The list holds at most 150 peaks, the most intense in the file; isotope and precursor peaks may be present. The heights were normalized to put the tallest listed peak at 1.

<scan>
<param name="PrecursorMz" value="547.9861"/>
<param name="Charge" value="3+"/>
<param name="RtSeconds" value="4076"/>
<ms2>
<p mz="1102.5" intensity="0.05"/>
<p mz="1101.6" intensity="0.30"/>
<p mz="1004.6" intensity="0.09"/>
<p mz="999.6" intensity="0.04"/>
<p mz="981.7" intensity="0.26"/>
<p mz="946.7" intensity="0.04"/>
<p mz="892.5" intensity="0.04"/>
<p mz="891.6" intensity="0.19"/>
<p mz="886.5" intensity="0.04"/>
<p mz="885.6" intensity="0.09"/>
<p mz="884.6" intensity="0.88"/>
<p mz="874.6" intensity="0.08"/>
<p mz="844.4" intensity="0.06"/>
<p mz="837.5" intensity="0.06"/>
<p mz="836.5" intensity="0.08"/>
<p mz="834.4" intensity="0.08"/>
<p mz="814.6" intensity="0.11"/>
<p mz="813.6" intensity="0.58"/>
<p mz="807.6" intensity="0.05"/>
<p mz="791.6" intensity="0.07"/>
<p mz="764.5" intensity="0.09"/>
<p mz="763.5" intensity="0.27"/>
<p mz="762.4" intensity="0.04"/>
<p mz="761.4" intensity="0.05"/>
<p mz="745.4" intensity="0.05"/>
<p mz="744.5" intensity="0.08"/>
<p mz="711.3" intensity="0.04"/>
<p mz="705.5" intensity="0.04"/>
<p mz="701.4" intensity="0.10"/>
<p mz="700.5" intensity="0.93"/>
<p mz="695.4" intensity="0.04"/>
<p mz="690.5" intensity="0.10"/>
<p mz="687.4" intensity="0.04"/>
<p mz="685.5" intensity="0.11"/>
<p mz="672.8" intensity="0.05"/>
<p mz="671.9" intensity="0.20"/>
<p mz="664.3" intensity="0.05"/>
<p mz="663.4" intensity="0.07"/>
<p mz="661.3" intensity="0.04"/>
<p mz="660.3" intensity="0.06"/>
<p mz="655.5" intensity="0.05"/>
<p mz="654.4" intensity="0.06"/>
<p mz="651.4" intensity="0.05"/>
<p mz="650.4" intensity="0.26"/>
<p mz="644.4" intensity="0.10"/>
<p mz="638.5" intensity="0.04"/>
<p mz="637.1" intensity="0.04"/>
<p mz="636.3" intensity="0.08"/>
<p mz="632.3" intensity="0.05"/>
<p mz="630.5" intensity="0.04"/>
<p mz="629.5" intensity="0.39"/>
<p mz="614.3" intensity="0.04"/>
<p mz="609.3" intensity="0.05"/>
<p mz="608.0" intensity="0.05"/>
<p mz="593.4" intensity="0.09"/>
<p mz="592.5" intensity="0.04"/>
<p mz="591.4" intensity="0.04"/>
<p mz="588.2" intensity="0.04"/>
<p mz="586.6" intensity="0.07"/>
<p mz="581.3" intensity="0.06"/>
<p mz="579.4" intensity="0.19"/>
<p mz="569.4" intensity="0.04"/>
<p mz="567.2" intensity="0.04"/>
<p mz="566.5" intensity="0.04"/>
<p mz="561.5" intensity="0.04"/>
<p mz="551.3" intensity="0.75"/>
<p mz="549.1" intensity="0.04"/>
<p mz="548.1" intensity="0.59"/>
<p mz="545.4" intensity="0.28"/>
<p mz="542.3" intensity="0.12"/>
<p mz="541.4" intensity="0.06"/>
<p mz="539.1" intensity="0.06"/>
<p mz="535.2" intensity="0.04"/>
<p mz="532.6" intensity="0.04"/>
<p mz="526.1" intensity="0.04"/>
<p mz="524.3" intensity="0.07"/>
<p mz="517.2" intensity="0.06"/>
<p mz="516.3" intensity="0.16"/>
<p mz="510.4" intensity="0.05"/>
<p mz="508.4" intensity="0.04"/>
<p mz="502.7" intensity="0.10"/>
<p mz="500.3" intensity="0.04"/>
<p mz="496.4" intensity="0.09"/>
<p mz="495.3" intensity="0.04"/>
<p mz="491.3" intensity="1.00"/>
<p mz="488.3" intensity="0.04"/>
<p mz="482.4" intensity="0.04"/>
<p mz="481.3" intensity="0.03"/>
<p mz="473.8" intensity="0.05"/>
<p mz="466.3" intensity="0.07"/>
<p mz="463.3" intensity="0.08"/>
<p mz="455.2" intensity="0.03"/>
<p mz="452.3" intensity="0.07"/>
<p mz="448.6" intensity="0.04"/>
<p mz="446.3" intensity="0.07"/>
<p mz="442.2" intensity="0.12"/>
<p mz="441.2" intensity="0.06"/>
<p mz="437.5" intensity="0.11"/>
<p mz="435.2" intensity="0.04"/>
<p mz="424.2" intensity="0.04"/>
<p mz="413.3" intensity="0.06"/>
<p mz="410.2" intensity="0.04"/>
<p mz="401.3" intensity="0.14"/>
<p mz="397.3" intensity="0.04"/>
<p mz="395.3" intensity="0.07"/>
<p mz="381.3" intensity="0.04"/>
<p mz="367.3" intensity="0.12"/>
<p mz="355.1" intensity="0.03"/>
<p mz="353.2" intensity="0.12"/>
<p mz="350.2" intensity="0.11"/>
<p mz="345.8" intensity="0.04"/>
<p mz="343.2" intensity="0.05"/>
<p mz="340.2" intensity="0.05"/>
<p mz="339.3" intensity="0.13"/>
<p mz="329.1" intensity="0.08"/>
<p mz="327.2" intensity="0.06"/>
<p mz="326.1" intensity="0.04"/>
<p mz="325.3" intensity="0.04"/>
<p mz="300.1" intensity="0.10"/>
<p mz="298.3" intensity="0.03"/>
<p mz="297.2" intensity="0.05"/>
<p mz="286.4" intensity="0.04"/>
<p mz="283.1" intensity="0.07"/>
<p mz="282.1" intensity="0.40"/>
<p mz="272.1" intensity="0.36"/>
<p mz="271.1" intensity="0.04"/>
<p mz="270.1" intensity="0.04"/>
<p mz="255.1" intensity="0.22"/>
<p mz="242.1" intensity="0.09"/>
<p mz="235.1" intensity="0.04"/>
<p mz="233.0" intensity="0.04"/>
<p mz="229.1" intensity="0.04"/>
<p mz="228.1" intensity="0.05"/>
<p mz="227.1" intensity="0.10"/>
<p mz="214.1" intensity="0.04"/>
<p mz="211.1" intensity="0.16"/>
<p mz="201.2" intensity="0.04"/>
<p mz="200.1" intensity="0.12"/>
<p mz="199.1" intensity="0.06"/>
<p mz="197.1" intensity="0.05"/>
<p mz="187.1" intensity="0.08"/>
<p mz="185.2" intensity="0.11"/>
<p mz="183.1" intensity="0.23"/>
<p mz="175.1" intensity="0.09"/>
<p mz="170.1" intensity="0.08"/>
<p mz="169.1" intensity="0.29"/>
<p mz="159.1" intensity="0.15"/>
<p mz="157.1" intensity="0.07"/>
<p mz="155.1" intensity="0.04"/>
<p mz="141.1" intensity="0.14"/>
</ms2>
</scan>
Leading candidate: WLAGLPLQLAHLGSR(+10)
Certainty: 0.99
Elemental formula: C70[13C]6H122N18[15N]4O18; Theoretical neutral mass: 1640.9390 Da; Backbone bonds with an ion: 11 of 14; Protein match: Testis-expressed protein 10 (TEX10, Q9NXF1); Protein positions: 551-565
Peak assignments: 159.1 -> imm. W, 185.2 -> y1, 272.1 -> y2, 300.1 -> b2, 329.1 -> y3, 353.2 -> b3-18, 410.2 -> b4-18, 442.2 -> y4, 502.7 -> y9^2, 541.4 -> b5, 551.3 -> y10^2, 579.4 -> y5, 638.5 -> b6, 650.4 -> y6, 651.4 -> y6 M+1, 671.9 -> y13^2, 763.5 -> y7, 764.5 -> y7 M+1, 891.6 -> y8, 892.5 -> y8 M+1, 1004.6 -> y9, 1101.6 -> y10, 1102.5 -> y10 M+1

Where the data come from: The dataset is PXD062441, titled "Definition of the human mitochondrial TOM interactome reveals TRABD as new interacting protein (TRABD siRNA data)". Origin (species): Homo sapiens. Experimental condition: strain: HEK293 Flp-In T-REx; material: whole cell lysate; medium: SILAC DMEM high glucose with 10% dialyzed FBS; time: 72 h after siRNA transfection; silac mix: TRABD siRNA versus non-targeting siRNA. For digestion, trypsin was used. Acquired on Orbitrap Ascend with HCD. Fragment masses are of low resolution, good to about 0.5 m/z.